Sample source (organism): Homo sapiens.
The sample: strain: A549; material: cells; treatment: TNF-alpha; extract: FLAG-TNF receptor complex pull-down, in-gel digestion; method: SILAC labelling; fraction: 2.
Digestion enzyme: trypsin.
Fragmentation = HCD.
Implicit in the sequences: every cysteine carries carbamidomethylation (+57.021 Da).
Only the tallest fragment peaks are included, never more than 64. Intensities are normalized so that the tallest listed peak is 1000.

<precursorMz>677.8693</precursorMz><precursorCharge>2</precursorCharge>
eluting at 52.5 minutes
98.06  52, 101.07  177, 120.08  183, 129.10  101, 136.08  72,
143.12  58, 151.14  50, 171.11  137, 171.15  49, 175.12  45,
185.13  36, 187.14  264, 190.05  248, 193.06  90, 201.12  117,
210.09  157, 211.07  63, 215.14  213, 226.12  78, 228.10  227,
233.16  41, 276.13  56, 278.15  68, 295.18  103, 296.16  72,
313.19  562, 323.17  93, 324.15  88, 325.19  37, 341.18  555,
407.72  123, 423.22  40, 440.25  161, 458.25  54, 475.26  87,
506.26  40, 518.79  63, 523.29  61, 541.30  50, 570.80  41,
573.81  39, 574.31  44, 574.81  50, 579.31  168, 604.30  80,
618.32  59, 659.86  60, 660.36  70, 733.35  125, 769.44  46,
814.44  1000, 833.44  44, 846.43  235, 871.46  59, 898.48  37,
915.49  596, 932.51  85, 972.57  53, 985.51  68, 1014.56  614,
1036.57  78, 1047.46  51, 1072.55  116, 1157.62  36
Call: [Acetyl]-QGIVTPIEAQTR - 0.99
Mods: acetylation on the N-terminus
Intensity explained: 60%
Bonds covered: 7 of 11
Species: Homo sapiens
Observed mass: 1353.724 Da
What each peak is: 814.44: y7, 1014.56: y9, 915.49: y8, 313.19: a3, 341.18: b3, 228.10: b2, 101.07: imm. Q, 440.25: b4, 210.09: b2-H2O, 171.11: int. GI, 407.72: y7 2+, 201.12: int. VT, 323.17: b3-H2O, 324.15: b3-NH3, 475.26: y4, 604.30: y5, 211.07: b2-NH3, 523.29: b5-H2O, 143.12: int. GI-CO, 458.25: y8 2+, 541.30: b5, 175.12: y1, 423.22: b4-NH3